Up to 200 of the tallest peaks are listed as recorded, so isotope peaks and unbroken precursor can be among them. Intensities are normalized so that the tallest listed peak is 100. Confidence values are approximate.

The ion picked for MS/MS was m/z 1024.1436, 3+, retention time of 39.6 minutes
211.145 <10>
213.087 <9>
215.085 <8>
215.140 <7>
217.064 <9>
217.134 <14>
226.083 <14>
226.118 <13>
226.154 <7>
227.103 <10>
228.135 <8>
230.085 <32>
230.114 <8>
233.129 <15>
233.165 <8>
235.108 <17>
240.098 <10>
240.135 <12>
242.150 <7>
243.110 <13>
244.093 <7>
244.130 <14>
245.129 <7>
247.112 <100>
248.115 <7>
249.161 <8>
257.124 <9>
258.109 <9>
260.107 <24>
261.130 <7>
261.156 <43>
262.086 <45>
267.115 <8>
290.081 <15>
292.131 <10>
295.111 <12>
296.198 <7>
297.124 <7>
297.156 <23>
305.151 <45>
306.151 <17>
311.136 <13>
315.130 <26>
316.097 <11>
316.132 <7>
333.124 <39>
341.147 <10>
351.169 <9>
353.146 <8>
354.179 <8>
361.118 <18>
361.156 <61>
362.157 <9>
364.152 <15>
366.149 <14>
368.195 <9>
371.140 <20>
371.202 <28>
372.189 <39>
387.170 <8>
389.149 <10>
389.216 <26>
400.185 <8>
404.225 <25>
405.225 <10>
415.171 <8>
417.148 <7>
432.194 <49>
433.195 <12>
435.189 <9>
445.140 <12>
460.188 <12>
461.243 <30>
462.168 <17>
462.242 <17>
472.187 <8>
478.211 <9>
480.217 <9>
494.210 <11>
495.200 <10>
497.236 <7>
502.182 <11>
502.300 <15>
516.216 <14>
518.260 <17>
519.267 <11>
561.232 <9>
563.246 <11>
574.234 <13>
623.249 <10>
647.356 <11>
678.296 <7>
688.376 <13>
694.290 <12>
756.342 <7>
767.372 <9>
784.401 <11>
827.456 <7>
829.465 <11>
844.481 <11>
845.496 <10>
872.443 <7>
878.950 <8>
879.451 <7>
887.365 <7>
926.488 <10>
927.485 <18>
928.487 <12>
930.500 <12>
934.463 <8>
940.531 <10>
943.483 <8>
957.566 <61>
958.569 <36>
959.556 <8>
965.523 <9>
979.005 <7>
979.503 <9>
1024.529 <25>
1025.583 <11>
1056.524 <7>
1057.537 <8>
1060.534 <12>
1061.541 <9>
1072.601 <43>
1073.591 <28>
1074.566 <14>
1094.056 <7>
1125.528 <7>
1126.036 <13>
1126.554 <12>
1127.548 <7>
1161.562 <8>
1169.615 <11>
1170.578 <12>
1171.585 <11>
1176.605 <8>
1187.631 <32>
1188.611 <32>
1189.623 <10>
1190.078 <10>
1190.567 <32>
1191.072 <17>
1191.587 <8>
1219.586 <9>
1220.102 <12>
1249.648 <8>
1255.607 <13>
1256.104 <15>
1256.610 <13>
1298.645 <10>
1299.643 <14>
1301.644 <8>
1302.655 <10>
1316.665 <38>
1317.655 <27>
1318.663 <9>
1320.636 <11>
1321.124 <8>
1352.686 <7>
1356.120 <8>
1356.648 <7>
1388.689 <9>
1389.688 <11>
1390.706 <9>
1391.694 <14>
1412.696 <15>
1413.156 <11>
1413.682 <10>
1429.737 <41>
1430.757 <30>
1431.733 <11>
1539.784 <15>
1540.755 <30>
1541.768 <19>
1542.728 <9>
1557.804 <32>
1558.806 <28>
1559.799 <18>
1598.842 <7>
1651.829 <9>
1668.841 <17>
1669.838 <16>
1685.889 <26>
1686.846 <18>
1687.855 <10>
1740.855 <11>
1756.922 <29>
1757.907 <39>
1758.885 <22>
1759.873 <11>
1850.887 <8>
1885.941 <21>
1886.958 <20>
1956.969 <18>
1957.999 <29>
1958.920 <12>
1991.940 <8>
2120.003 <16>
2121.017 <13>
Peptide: VM[Oxidation]NAEMGAMYAEAQQLEDDLRWIQNK (confident, 99%)
Share of listed intensity explained: 49%
Backbone bonds with an ion: 23 of 25
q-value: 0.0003
Protein match: Corrinoid adenosyltransferase (yvqK, A0A0K2GBC6)
Location: 49-74
Measured neutral mass: 3069.409 Da
Fragment assignments:
m/z 235.11: YA internal
m/z 242.15: QL internal
m/z 243.11: QN internal
m/z 244.13: y2-NH3
m/z 247.11: b2
m/z 248.12: b2 13C
m/z 257.12: QQ internal
m/z 260.11: MGA internal
m/z 261.16: y2
m/z 262.09: M[Oxidation]N internal
m/z 267.12: MY-CO internal
m/z 295.11: MY internal
m/z 297.16: b3-CH4SO
m/z 315.13: NAE internal
m/z 316.13: NAE internal 13C
m/z 333.12: M[Oxidation]NA internal
m/z 361.16: b3
m/z 362.16: b3 13C
m/z 364.15: YAE internal
m/z 366.15: AMY internal
m/z 368.20: b4-CH4SO
m/z 372.19: y3-NH3
m/z 389.15: AEMG internal
m/z 389.22: y3
m/z 400.19: AEAQ internal
m/z 415.17: b4-NH3
m/z 432.19: b4
m/z 433.20: b4 13C
m/z 435.19: YAEA internal
m/z 462.17: M[Oxidation]NAE internal
m/z 497.24: b5-CH4SO
m/z 502.30: y4
m/z 561.23: b5
m/z 688.38: y5
m/z 756.34: b8-CH4SO
m/z 827.46: y6-NH3
m/z 844.48: y6
m/z 878.95: y14^2+
m/z 879.45: y14^2+ 13C
m/z 934.46: y15-H2O^2+
m/z 940.53: y7-NH3
m/z 943.48: y15^2+
m/z 957.57: y7
m/z 958.57: y7 13C
m/z 979.01: y16^2+
m/z 979.50: y16^2+ 13C
m/z 1060.53: y17^2+
m/z 1072.60: y8
m/z 1126.04: y18^2+
m/z 1161.56: y19^2+
m/z 1169.62: y9-H2O
m/z 1170.58: y9-NH3
m/z 1171.59: y9-NH3 13C
m/z 1187.63: y9
m/z 1190.08: y20^2+
m/z 1255.61: y21^2+
m/z 1256.10: y21^2+ 13C
m/z 1256.61: y21^2+ 13C2
m/z 1298.65: y10-H2O
m/z 1299.64: y10-NH3
m/z 1316.67: y10
m/z 1412.70: y11-NH3
m/z 1429.74: y11
m/z 1539.78: y12-H2O
m/z 1540.76: y12-NH3
m/z 1541.77: y12-NH3 13C
m/z 1557.80: y12
m/z 1558.81: y12 13C
m/z 1559.80: y12 13C2
m/z 1668.84: y13-NH3
m/z 1669.84: y13-NH3 13C
m/z 1685.89: y13
m/z 1756.92: y14
m/z 1885.94: y15
m/z 1886.96: y15 13C
m/z 1956.97: y16

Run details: The sample was obtained from Nitrospira moscoviensis. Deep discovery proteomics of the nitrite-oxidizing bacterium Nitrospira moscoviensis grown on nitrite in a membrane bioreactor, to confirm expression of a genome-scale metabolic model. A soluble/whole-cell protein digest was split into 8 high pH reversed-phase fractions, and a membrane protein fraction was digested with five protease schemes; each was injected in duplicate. Experimental condition: strain: M-1; genome: NZ_CP011801.1; material: cells; medium: NOB mineral salts medium with nitrite; setting: membrane bioreactor, steady state; extract: membrane protein fraction (DDM solubilised). The digesting enzyme was trypsin. Instrument: Q Exactive.